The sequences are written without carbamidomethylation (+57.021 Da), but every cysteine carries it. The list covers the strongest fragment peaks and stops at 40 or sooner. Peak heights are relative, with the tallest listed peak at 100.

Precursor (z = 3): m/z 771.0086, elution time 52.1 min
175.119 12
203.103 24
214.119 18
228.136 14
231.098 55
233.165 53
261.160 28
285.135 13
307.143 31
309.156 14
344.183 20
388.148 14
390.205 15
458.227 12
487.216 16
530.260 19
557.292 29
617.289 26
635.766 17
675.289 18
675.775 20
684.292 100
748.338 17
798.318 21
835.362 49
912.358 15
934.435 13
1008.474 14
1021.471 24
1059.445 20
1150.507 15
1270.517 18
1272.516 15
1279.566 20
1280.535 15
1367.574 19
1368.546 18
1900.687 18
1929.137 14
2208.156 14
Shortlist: {"TELNVGSQDPPNFNTCTECK": 0.90}
Formula: C94H147N27O37S2 | Matched intensity: 51% | Bond coverage: 9 of 19 | Protein: Protein piccolo (Pclo, Q9QYX7) | Protein positions: 1002-1021 | Precursor neutral mass: 2310.004 Da | Residues the ladder does not order: T1-E2, G6-D9, P11-F13, T15-E18, C19-K20
Assigned peaks:
175.119 12 n/a
203.103 24 a2
214.119 18 int. NV
228.136 14 int. LN
231.098 55 b2
233.165 53 n/a
261.160 28 n/a
285.135 13 n/a
307.143 31 y2
309.156 14 int. PPN
344.183 20 b3
388.148 14 int. GSQD
390.205 15 n/a
458.227 12 b4
487.216 16 n/a
530.260 19 n/a
557.292 29 b5
617.289 26 n/a
635.766 17 y10++
675.289 18 y11-H2O++
675.775 20 y11-NH3++
684.292 100 y11++
748.338 17 n/a
798.318 21 y6
835.362 49 n/a
912.358 15 y7
934.435 13 n/a
1008.474 14 n/a
1021.471 24 n/a
1059.445 20 n/a
1150.507 15 n/a
1270.517 18 y10
1272.516 15 n/a
1279.566 20 n/a
1280.535 15 n/a
1367.574 19 y11
1368.546 18 n/a
1900.687 18 n/a
1929.137 14 n/a
2208.156 14 n/a
Another precursor seems to contribute: FLEESVSMSPEER (2+), giving y1 175.119, b2 261.160, b3 390.205, y4 530.260, y5 617.289, y7 835.362, y8 934.435, y9 1021.471, y10 1150.507

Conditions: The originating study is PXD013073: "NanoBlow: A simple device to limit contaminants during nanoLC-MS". Material from Mus musculus was analysed. The sample: material: brain tryptic digest; dose: 100 ng peptide injected. The proteins were cleaved with trypsin. Recorded with HCD fragmentation (instrument: Q Exactive).